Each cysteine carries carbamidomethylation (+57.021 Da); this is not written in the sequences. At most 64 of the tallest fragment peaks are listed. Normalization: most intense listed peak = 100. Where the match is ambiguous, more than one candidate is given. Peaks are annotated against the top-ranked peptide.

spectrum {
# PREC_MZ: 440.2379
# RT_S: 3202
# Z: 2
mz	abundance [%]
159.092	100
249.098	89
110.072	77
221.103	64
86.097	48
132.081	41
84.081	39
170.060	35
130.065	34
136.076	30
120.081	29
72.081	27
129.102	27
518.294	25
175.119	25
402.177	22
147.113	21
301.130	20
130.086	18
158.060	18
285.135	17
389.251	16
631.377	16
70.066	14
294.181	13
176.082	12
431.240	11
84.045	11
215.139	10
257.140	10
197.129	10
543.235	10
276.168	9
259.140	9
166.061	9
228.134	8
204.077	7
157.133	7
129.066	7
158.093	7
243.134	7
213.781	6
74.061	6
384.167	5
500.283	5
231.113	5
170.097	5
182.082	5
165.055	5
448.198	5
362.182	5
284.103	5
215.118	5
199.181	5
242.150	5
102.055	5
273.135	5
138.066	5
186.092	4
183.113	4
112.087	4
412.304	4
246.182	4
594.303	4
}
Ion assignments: imm T (74.061) | a1+ (84.045) | imm L/I (86.097) | imm E (102.055) | imm H (110.072) | imm R-NH3 (112.087) | y1-NH3+ (158.093) | y1+ (175.119) | a2+ (221.103) | b2+ (249.098) | y2-NH3+ (259.140) | y2+ (276.168) | b3+ (362.182) | y3+ (389.251) | y4-H2O+ (500.283) | y4+ (518.294) | y5+ (631.377)
Suggested sequence: (pyro)-QHIELTR (0.99)
PTMs: cyclisation to pyroglutamate on the N-terminus | Chemical formula: C38H62N12O12 | Theoretical neutral mass: 878.4610 Da | Error: +0.3 ppm | Explained intensity: 38% | From protein: Tryptophan--tRNA ligase (trpS, P67592) | Taxon: Staphylococcus aureus | Measured neutral mass: 878.461 Da | Residues whose order the peaks leave open: Q1-H2

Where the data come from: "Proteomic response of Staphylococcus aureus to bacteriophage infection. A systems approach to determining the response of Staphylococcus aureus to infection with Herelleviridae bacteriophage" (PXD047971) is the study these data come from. Organism(s): Staphylococcus aureus. The sample: strain: SA191REV (sequence type 239); material: cells; medium: LB. enzyme=trypsin. The instrument used was Q Exactive HF.